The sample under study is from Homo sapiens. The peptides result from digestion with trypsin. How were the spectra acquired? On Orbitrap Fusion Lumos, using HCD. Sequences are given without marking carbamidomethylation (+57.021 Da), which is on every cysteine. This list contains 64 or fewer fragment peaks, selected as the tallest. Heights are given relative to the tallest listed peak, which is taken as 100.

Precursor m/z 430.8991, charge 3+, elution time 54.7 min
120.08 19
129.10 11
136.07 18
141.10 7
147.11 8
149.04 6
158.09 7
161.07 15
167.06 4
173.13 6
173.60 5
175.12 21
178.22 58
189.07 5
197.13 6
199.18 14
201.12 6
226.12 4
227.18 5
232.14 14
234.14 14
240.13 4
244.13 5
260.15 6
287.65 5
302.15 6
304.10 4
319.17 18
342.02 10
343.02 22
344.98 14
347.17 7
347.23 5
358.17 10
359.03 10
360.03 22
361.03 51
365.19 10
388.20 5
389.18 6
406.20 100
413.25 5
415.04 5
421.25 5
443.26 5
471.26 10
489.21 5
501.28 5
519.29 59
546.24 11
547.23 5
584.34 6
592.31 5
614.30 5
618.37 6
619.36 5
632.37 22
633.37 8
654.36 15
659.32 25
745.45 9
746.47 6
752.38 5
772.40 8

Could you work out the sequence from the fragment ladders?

Charge 3+ and m/z 430.8991 put the neutral mass of the precursor at 1289.675 Da.

y-ion series, C-terminus onward, starting at 19.018 (water plus a proton):
y1 175.12: +156.10 = R
y2 232.14: +57.02 = G
y3 319.17: +87.03 = S
y4 406.20: +87.03 = S
y5 519.29: +113.09 = L/I
y6 632.37: +113.08 = L/I
y7 745.45: +113.08 = L/I
Last y ion to whole peptide (MH+): 545.23 = unidentified residues

The b series goes from the N-terminus, and its starting value is a proton (1.007):
b2 189.07: +188.06 = tentatively G + M, or S + T, order unknown
b3 304.10: +115.03 = D
b(n) 546.24: +242.14 = tentatively E + L/I, or K + N, order unknown
b(n) 659.32: +113.08 = L/I
b(n) 772.40: +113.08 = L/I

Sequence with mass gaps: <gap 188.06>D<gap 242.14>LLLSSGR. Leu and Ile weigh the same, so both are written L.

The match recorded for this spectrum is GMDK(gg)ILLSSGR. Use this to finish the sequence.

Gap 188.06 -> GM (188.062)
Gap 242.14 -> K(gg) (242.138)
Whole peptide: calculated 1289.676 Da, measured 1289.675.

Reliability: 0.99
Interpreted peaks: {"158.09": "y1-NH3", "161.07": "a2", "173.13": "internal LS-CO", "175.12": "y1", "189.07": "b2", "199.18": "internal IL-CO", "201.12": "internal LS", "227.18": "internal IL", "232.14": "y2", "260.15": "y5^2", "302.15": "y3-NH3", "304.10": "b3", "319.17": "y3", "358.17": "internal DK(gg)", "388.20": "y4-H2O", "389.18": "y4-NH3", "406.20": "y4", "471.26": "internal DK(gg)I", "489.21": "internal MDK(gg)", "519.29": "y5", "546.24": "b4", "584.34": "internal DK(gg)IL", "632.37": "y6", "659.32": "b5", "745.45": "y7", "772.40": "b6"}